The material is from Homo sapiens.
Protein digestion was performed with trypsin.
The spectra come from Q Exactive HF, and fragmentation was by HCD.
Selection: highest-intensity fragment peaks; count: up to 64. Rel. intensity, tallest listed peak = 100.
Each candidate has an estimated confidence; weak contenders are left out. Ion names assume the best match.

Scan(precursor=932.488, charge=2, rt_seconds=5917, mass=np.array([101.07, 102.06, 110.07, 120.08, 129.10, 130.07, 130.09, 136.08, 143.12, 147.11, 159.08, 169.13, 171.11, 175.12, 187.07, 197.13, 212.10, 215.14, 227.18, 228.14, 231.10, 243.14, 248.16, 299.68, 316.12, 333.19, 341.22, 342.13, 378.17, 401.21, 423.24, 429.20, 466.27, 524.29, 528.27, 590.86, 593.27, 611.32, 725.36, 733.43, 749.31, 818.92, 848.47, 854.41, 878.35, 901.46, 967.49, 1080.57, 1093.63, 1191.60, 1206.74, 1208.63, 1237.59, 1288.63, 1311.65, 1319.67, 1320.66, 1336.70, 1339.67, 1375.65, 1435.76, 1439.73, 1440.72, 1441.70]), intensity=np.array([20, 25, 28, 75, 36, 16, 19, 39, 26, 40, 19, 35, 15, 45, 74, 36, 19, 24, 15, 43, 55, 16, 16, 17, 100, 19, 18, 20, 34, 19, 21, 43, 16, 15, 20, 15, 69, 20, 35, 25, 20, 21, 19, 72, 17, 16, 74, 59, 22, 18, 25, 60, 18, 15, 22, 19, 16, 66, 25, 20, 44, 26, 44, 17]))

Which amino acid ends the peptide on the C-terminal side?
That is arginine (R).

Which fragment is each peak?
{"175.12": "y1 +R", "423.24": "y3 +TF", "524.29": "y4 +T", "611.32": "y5 +S", "725.36": "y6 +N", "854.41": "y7 +E", "967.49": "y8 +I", "1080.57": "y9 +L", "1208.63": "y10 +Q", "1336.70": "y11 +Q", "1435.76": "y12 +V", "187.07": "b2 +GE", "316.12": "b3 +E", "429.20": "b4 +I", "528.27": "b5 +V", "1441.70": "b13", "1191.60": "y10-17", "1319.67": "y11-17", "159.08": "a2", "401.21": "a4", "215.14": "internal EI-28", "227.18": "internal LI", "228.14": "internal VQ", "243.14": "internal EI", "341.22": "internal IVQ", "101.07": "Imm-Q", "102.06": "Imm-E", "120.08": "Imm-F"}

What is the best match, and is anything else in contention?
GEEIVQQLIENSTTFR [0.90]

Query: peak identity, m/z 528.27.
That's b5 at m/z 528.27, in other words the first 5 residues (GEEIV), charge 1+.